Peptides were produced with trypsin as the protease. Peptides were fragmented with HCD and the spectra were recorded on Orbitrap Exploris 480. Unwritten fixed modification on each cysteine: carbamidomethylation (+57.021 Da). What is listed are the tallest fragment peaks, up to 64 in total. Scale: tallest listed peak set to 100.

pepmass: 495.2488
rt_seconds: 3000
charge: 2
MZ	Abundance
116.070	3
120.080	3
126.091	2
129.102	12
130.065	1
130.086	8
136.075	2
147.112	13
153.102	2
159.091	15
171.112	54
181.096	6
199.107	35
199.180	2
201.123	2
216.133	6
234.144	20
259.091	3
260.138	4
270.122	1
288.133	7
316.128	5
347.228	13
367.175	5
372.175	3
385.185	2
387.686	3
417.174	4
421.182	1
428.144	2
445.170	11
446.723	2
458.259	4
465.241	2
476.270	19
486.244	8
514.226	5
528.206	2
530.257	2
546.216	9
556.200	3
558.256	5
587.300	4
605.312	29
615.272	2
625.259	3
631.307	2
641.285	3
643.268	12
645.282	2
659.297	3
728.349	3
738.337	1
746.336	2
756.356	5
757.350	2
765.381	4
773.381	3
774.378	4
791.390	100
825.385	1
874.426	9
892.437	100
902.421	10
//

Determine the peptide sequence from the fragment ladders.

For precursor m/z 495.2488 and charge 2+: neutral mass 988.483 Da.

In the y series, reading runs from the C-terminus and begins at water plus a proton (19.018):
y1 147.112: +128.094 = K
y2 234.144: +87.032 = S
y3 347.228: +113.084 = L/I
y4 476.270: +129.042 = E
y5 605.312: +129.042 = E
y6 791.390: +186.078 = W
y7 892.437: +101.047 = T
Step from the final y ion to the whole peptide (MH+): 97.05 = P

b ions: N-terminus first, starting mass one proton (1.007):
b2 199.107: +198.100 = a mass that would fit P + T
b3 385.185: +186.078 = W
b4 514.226: +129.041 = E
b5 643.268: +129.042 = E
b6 756.356: +113.088 = L/I
Between the last b ion and the whole peptide (MH+ - H2O): 215.12 = a mass that would fit K + S

PTWEELSK matches; calculated mass 988.487 Da. Caveat: nothing in these steps tells L from I.

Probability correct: 99%
Identified fragments: 129.102 -> y1-H2O, 130.086 -> y1-NH3, 147.112 -> y1, 159.091 -> imm. W, 171.112 -> a2, 181.096 -> b2-H2O, 199.107 -> b2, 201.123 -> internal LS, 216.133 -> y2-H2O, 234.144 -> y2, 259.091 -> internal EE, 260.138 -> internal TW-CO, 270.122 -> internal TW-H2O, 288.133 -> internal TW, 316.128 -> internal WE, 347.228 -> y3, 367.175 -> b3-H2O, 372.175 -> internal EEL, 385.185 -> b3, 387.686 -> y6-NH3(2+), 417.174 -> internal TWE, 445.170 -> internal WEE, 446.723 -> y7(2+), 458.259 -> y4-H2O, 476.270 -> y4, 486.244 -> precursor-H2O(2+), 514.226 -> b4, 546.216 -> internal TWEE, 558.256 -> internal WEEL, 587.300 -> y5-H2O, 605.312 -> y5, 615.272 -> a5, 625.259 -> b5-H2O, 643.268 -> b5, 738.337 -> b6-H2O, 756.356 -> b6, 773.381 -> y6-H2O, 791.390 -> y6, 874.426 -> y7-H2O, 892.437 -> y7